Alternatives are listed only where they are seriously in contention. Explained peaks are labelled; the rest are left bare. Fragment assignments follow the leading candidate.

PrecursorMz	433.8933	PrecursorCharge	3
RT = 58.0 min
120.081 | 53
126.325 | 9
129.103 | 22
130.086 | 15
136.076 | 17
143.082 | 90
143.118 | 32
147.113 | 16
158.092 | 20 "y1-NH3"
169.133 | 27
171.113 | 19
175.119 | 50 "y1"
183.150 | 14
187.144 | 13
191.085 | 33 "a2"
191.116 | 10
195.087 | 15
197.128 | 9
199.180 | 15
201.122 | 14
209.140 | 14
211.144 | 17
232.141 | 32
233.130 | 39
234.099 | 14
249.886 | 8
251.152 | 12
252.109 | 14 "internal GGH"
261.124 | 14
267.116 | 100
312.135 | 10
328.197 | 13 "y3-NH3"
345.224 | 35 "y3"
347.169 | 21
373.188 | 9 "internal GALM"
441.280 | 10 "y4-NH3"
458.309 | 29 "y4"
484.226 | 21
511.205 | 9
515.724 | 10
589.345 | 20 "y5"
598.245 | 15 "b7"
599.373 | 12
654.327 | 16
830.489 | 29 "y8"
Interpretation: SMGGHGALMIGLR (0.99)
Modified residues: none
Share of listed intensity explained: 27%
Bond coverage: 6 of 12
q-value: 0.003
Protein's organism: Proteus mirabilis
Peptide ends: one end was not made by the enzyme

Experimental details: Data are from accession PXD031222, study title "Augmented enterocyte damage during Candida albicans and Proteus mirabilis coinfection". Species in the dataset: Candida albicans and Proteus mirabilis HI4320. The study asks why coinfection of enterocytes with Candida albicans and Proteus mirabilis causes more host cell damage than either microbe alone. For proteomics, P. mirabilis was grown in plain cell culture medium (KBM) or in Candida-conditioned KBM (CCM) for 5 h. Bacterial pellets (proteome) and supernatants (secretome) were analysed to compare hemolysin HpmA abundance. Experimental condition: strain: HI4320; medium: KBM cell culture medium; treatment: none (unconditioned medium); time: 5 h. Digestion enzyme: trypsin. Tandem mass spectra were obtained on Q Exactive HF.